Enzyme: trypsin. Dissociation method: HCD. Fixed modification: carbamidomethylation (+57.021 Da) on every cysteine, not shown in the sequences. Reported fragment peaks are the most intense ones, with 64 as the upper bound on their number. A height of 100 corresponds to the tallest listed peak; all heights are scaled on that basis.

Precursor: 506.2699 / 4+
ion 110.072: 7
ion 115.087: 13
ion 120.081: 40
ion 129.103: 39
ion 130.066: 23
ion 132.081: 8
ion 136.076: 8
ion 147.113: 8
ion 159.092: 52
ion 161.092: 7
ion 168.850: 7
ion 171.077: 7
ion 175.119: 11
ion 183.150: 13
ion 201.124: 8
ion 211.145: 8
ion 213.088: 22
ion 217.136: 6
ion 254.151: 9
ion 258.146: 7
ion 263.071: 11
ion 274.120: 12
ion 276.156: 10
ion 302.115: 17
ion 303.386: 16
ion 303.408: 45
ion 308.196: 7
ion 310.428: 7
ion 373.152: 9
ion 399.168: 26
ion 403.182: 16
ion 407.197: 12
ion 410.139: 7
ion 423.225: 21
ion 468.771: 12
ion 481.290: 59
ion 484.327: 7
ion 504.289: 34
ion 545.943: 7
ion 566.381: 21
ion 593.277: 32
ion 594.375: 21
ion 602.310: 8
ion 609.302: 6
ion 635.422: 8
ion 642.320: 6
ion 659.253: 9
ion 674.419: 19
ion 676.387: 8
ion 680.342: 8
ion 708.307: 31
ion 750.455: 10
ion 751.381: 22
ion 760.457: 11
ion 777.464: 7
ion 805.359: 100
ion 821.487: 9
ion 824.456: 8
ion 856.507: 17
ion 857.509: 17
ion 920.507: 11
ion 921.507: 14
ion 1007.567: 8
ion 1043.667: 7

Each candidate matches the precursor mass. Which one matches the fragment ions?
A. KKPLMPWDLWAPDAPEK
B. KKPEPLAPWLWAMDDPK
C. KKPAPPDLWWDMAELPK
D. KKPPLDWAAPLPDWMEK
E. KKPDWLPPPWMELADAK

Candidate D, KKPPLDWAAPLPDWMEK.

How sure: 0.99
Ions assigned: 147.113 [y1]; 276.156 [y2]; 407.197 [y3]; 593.277 [y4]; 708.307 [y5]; 805.359 [y6]; 403.182 [y6++]; 129.103 [b2++]; 468.771 [b8++]; 1007.567 [b9]; 504.289 [b9++]; 258.146 [y2-H2O]; 308.196 [int PPL]; 373.152 [int DWA]; 399.168 [int PDW]; 423.225 [int PPLD]; 609.302 [int PPLDW]; 659.253 [int PDWME]; 680.342 [int PPLDWA]; 159.092 [immonium W]